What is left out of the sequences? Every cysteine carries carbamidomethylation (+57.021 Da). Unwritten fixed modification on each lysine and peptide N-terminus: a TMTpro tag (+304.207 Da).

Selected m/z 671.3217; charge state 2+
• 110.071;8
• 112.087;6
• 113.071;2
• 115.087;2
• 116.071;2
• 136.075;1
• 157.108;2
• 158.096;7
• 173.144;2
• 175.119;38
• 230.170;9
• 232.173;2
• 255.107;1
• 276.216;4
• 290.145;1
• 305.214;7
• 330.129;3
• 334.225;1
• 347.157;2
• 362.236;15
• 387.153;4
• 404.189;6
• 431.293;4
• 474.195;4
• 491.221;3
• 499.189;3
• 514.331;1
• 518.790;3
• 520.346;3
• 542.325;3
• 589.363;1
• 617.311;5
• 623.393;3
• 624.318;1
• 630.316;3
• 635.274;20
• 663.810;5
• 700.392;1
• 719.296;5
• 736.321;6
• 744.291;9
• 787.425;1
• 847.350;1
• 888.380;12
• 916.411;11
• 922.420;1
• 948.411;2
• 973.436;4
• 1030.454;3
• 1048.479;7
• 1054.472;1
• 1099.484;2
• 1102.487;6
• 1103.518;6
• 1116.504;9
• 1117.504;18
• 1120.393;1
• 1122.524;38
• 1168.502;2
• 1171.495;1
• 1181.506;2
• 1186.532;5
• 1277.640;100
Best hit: GPM[Oxidation]TGSSGGDR
Probability correct: 99%
PTMs: oxidation on M3; Calculated mass: 1340.6315 Da; Mass error: -2.0 ppm; Intensity explained: 30%; Backbone bonds with an ion: 7 of 10; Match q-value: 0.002; From protein: TATA-binding protein-associated factor 2N (TAF15, Q92804); Taxon: Homo sapiens; Measured neutral mass: 1340.629 Da
Peak labels: 112.087 R-NH3 immonium, 157.108 y1-H2O, 175.119 y1, 290.145 y2, 305.214 intact tag, 362.236 b1, 404.189 y4, 431.293 a2, 474.195 y5-NH3, 491.221 y5, 542.325 b3-CH4SO, 635.274 y7, 700.392 b5-CH4SO, 719.296 y8-NH3, 736.321 y8, 787.425 b6-CH4SO, 916.411 y10-CH4SO

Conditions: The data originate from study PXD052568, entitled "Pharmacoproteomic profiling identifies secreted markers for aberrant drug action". The sample under study is from Homo sapiens. Conditions of this sample: strain: HepaRG. Protease for the digest: trypsin.